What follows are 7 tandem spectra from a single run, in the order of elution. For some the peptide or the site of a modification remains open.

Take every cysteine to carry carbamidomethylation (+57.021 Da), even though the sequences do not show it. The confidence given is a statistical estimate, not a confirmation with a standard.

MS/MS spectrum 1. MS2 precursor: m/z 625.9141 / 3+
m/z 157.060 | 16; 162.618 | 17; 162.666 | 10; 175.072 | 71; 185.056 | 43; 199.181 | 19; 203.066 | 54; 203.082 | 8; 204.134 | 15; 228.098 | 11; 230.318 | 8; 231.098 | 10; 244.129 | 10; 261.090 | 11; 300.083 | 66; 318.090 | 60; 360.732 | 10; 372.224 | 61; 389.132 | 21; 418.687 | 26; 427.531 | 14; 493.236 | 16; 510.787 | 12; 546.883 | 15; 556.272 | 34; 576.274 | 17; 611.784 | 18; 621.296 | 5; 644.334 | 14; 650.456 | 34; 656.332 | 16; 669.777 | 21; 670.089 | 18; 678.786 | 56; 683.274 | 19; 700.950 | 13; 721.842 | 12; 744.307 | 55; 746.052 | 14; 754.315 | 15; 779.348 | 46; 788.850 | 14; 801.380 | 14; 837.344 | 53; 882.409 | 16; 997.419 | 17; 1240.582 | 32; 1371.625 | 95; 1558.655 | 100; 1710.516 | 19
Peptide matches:
- DSDAMETEDKAGSS[Phospho]PAGK, probability 80%
- DSDAMETEDKAGS[Phospho]SPAGK, probability 15%
Interpreted peaks, assuming the first: 204.134: y_2, 372.224: y_4, 683.274: y_7, 754.315: y_8, 882.409: y_9, 997.419: y_10, 678.786: y_13(2+), 744.307: y_14(2+), 1558.655: y_15, 837.344: y_16(2+), 203.066: b_2, 318.090: b_3, 389.132: b_4, 656.332: y_8-H3PO4, 669.777: y_13-H2O(2+), 185.056: b_2-H2O, 300.083: b_3-H2O, 175.072: a_2, 231.098: internal-ET, 244.129: internal-DK, 261.090: internal-ME

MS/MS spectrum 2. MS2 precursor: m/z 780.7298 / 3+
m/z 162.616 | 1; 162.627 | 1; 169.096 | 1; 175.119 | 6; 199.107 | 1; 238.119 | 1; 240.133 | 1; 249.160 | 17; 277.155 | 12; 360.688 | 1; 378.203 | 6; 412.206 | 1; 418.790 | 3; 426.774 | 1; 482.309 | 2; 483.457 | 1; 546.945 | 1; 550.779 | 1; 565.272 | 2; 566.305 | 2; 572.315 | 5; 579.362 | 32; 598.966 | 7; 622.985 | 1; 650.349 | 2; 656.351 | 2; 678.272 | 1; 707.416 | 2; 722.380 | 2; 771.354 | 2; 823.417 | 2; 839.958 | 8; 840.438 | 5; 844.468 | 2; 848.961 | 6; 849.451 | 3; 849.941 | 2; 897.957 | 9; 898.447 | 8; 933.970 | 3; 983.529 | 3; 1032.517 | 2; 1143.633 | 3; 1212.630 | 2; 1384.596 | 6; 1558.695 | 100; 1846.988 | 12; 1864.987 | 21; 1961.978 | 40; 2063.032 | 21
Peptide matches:
- YITPAPSAKTS[Phospho]PTTHQPPPIR, probability 85%
- YITPAPS[Phospho]AKTSPTTHQPPPIR, probability 5%
- YITPAPSAKT[Phospho]SPTTHQPPPIR, probability 5%
Interpreted peaks, assuming the first: 175.119: y_1, 482.309: y_4, 579.362: y_5, 707.416: y_6, 1143.633: y_10, 572.315: y_10(2+), 897.957: y_16(2+), 1032.517: y_19(2+), 277.155: b_2, 378.203: b_3, 848.961: y_16-H3PO4(2+), 1864.987: y_18-H3PO4, 983.529: y_19-H3PO4(2+), 249.160: a_2, 565.272: internal-PTTHQ

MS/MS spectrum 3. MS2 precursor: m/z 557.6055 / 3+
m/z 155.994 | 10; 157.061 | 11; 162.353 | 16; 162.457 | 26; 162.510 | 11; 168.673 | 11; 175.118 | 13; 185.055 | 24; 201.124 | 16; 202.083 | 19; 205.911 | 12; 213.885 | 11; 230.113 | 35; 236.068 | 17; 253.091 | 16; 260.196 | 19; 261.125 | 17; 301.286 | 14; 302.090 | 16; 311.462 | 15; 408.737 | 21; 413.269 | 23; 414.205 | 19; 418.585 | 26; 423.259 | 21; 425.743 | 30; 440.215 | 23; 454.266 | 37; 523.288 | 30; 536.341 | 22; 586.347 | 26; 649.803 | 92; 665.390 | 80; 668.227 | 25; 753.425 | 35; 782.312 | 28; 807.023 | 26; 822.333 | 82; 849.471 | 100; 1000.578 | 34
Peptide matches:
- SNS[Phospho]PKLDPSELYLK, probability 90%
Interpreted peaks: 260.196: y_2, 423.259: y_3, 536.341: y_4, 665.390: y_5, 849.471: y_7, 202.083: b_2, 822.333: b_7, 185.055: b_2-NH3, 454.266: internal-PKLD

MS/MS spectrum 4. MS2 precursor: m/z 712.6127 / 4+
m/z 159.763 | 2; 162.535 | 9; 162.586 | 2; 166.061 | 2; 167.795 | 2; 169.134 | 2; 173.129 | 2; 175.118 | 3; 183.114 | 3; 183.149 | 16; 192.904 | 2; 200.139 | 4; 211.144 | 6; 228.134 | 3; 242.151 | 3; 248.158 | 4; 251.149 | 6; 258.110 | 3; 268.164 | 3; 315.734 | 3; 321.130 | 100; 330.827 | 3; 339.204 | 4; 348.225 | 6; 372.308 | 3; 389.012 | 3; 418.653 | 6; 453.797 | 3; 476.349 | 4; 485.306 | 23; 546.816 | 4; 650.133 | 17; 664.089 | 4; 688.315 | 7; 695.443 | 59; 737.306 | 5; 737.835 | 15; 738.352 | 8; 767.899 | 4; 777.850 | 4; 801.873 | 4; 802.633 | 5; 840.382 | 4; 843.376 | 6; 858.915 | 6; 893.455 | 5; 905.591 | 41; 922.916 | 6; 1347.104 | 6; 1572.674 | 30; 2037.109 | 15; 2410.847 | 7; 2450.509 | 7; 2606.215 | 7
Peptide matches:
- LHMGQHS[Phospho]KDDLMVIQEPLPLPVAAK, probability 90%
Interpreted peaks: 485.306: y_5, 695.443: y_7, 348.225: y_7(2+), 251.149: b_2, 737.306: b_12(2+), 1572.674: b_13, 843.376: b_14(2+), 200.139: y_2-H2O, 688.315: b_12-H3PO4(2+), 242.151: internal-VAA, 268.164: internal-PVA, 339.204: internal-PVAA

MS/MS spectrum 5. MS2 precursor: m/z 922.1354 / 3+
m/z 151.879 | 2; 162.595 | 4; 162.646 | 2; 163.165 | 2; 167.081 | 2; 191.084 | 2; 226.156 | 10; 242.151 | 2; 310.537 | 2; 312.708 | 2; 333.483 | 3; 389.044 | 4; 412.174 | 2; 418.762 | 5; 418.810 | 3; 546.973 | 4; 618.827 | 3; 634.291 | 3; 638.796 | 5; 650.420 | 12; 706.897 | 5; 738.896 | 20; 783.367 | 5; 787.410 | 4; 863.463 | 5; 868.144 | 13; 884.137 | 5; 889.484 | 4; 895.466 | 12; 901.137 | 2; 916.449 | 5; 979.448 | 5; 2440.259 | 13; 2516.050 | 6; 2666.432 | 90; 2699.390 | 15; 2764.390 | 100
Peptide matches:
- KPS[Phospho]LQLLDTPDGLRDLGTLELM[Oxidation]SR, probability 60%
Interpreted peaks: 738.896: y_13(2+), 895.466: y_16(2+), 226.156: b_2, 634.291: b_5, 706.897: y_13-CH4SO(2+), 787.410: y_14-H2O(2+), 863.463: y_16-CH4SO(2+), 889.484: p-H3PO4(3+), 916.449: p-NH3(3+), 2764.390: p

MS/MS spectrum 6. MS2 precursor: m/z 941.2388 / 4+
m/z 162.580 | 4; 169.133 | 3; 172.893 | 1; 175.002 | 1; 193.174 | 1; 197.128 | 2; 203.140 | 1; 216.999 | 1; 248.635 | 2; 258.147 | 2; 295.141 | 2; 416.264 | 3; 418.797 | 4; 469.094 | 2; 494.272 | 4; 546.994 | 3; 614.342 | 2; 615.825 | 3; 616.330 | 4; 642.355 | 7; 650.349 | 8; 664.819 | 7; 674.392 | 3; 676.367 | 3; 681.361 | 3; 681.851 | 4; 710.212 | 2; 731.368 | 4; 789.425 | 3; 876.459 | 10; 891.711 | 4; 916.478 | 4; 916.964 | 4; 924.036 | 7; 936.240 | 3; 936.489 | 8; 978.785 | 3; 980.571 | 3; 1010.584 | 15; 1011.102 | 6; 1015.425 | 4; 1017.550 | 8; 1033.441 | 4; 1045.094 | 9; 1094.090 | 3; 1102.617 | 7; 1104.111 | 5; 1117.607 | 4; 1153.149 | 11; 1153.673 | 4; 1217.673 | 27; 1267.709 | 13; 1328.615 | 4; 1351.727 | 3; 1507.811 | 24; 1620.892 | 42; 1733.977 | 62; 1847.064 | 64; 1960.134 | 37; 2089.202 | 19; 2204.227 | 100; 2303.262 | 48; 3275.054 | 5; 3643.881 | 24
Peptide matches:
- KAPAGS[Phospho]PQESPVVMVDELLILRPHQLSFPEAGLR, probability 85%
- KAPAGSPQES[Phospho]PVVMVDELLILRPHQLSFPEAGLR, probability 15%
Interpreted peaks, assuming the first: 416.264: y_4, 642.355: y_6, 789.425: y_7, 876.459: y_8, 1117.607: y_10, 1351.727: y_12, 676.367: y_12(2+), 1507.811: y_13, 1620.892: y_14, 1733.977: y_15, 1847.064: y_16, 924.036: y_16(2+), 1960.134: y_17, 980.571: y_17(2+), 2089.202: y_18, 1045.094: y_18(2+), 2204.227: y_19, 1102.617: y_19(2+), 2303.262: y_20, 1217.673: y_21(2+), 1033.441: b_10, 1328.615: b_13, 664.819: b_13(2+), 1094.090: y_19-NH3(2+), 494.272: b_6-H3PO4, 1015.425: b_10-H2O, 615.825: b_13-H3PO4(2+), 681.361: b_14-H3PO4(2+), 169.133: internal-PV-CO, 197.128: internal-PV

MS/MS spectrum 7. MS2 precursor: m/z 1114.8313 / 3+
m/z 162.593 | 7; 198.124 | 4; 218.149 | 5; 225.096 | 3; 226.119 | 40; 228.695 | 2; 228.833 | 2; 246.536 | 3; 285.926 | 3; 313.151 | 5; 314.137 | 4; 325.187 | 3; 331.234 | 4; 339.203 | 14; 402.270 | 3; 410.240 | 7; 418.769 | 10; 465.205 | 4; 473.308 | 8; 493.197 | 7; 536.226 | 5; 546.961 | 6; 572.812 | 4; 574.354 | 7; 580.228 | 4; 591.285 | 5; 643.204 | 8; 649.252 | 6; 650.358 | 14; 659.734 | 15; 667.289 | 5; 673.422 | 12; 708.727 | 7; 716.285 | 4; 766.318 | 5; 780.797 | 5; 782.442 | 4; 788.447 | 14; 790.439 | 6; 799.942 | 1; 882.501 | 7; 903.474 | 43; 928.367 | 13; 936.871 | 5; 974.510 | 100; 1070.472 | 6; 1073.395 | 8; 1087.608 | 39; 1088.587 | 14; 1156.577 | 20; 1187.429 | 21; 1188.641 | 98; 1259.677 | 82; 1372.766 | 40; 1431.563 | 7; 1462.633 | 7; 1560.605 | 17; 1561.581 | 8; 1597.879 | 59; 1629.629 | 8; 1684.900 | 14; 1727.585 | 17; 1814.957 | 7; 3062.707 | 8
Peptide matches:
- HSHMSS[Phospho]S[Phospho]GSINMLESPQLATLADDVTAALAK, probability 30%
- HSHMSS[Phospho]SGS[Phospho]INMLESPQLATLADDVTAALAK, probability 30%
- HSHMSSS[Phospho]GS[Phospho]INMLESPQLATLADDVTAALAK, probability 30%
Interpreted peaks, assuming the first: 218.149: y_2, 331.234: y_3, 402.270: y_4, 473.308: y_5, 574.354: y_6, 673.422: y_7, 788.447: y_8, 903.474: y_9, 974.510: y_10, 1087.608: y_11, 1188.641: y_12, 1259.677: y_13, 1372.766: y_14, 1597.879: y_16, 1684.900: y_17, 225.096: b_2, 493.197: b_4, 580.228: b_5, 643.204: b_11(2+), 708.727: b_12(2+), 790.439: y_16-H2O(2+), 649.252: b_6-H3PO4, 1073.395: b_10-H3PO4, 1187.429: b_11-H3PO4, 659.734: b_12-H3PO4(2+), 1431.563: b_13-H3PO4, 716.285: b_13-H3PO4(2+), 1560.605: b_14-H3PO4, 780.797: b_14-H3PO4(2+), 1727.585: b_15-H2O, 936.871: b_17-H3PO4(2+), 465.205: a_4, 198.124: internal-PQ-CO, 226.119: internal-PQ, 313.151: internal-SPQ, 339.203: internal-PQL, 410.240: internal-PQLA

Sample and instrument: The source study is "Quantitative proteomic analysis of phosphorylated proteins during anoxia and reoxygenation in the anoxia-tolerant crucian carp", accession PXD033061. Organism: Carassius carassius. Experimental condition: material: brain; extract: phosphopeptides (TiO2 enrichment). Enzyme: trypsin. Measurements were performed with Q Exactive as the instrument.